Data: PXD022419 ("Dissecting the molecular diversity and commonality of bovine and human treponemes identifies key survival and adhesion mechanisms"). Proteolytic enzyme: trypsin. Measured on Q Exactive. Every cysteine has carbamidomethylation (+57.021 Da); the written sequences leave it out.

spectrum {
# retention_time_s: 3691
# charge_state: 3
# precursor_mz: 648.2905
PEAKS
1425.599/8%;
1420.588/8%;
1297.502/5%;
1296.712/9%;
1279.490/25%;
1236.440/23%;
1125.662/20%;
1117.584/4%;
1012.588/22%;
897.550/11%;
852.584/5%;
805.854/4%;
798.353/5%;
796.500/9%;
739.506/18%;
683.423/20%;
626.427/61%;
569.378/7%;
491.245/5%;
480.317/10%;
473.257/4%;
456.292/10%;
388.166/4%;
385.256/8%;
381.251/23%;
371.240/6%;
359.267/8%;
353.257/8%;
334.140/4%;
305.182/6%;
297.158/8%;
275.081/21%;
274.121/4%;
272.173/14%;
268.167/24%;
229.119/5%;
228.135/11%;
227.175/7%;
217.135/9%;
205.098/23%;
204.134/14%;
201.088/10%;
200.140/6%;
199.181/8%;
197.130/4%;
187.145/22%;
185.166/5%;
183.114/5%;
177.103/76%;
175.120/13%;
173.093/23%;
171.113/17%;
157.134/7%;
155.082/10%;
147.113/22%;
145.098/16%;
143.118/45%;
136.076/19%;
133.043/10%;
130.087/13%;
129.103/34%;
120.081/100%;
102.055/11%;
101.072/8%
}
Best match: GFEALSYNDSNALFATGK plus a calcium ion in place of two protons (+37.947 Da), site not determined
Conf.: 40%
Precursor neutral mass: 1941.850 Da
Annotated peaks:
102.06,Imm-E
120.08,Imm-F
129.10,y1-H2O
130.09,y1-NH3
136.08,Imm-Y
147.11,y1
177.10,a2
204.13,y2
205.10,b2
305.18,y3
334.14,b3
1236.44,b11
1425.60,y13